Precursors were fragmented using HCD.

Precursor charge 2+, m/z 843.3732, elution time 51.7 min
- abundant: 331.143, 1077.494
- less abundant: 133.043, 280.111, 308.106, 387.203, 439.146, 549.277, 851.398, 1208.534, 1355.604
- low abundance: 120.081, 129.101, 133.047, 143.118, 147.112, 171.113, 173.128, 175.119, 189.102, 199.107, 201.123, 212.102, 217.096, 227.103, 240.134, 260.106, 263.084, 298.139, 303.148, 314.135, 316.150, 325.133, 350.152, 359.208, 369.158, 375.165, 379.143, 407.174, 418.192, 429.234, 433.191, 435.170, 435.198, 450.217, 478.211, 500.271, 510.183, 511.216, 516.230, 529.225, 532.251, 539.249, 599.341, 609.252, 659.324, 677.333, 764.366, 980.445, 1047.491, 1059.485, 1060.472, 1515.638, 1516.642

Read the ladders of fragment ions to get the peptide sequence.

The precursor ion at m/z 843.3732 carries charge 2+, so its neutral mass is 1684.732 Da.

We read the y series from the C-terminus, starting from water plus a proton (19.018):
y1 175.119: +156.101 = R
y? 549.277: +374.158 = an unassigned stretch
y? 677.333: +128.056 = Q
y? 764.366: +87.033 = S
y? 851.398: +87.032 = S
y? 980.445: +129.047 = E
y? 1077.494: +97.049 = P
y? 1208.534: +131.040 = M
y? 1355.604: +147.070 = F
y? 1515.638: +160.034 = C(+57.02)
The last y ion falls 170.10 short of MH+, which corresponds to possibly A + V, or G + L/I (order not shown)

From a start of one proton (1.007), the b ions read from the N-terminal end:
b2 171.113: +170.106 = possibly A + V, or G + L/I (order not shown)
b3 331.143: +160.030 = C(+57.02)
b4 478.211: +147.068 = F
b5 609.252: +131.041 = M

Together the steps give <170.106>C[Carbamidomethyl]FMPESSQ<374.158>R, with each open stretch written as its mass.

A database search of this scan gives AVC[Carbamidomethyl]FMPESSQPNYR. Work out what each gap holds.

- AV: calculated 170.106, observed 170.106
- PNY: calculated 374.159, observed 374.158
Whole peptide: calculated 1684.734 Da, measured 1684.732.

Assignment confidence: almost certain, 99%
Assigned peaks:
120.081,immonium F
133.043,immonium C(cam)
143.118,a2
171.113,b2
175.119,y1
199.107,int. PE-CO
212.102,int. PN
227.103,int. PE
260.106,int. VC[Carbamidomethyl]
280.111,int. C[Carbamidomethyl]F-CO
303.148,a3
308.106,int. C[Carbamidomethyl]F
314.135,int. PES
331.143,b3
375.165,int. PNY
407.174,int. VC[Carbamidomethyl]F
435.198,y3-NH3
439.146,int. C[Carbamidomethyl]FM
450.217,a4
478.211,b4
529.225,int. PESSQ
532.251,y4-NH3
539.249,y9++
549.277,y4
609.252,b5
677.333,y5
764.366,y6
851.398,y7
980.445,y8
1059.485,y9-H2O
1060.472,y9-NH3
1077.494,y9
1208.534,y10
1355.604,y11
1515.638,y12
1516.642,y12 isotope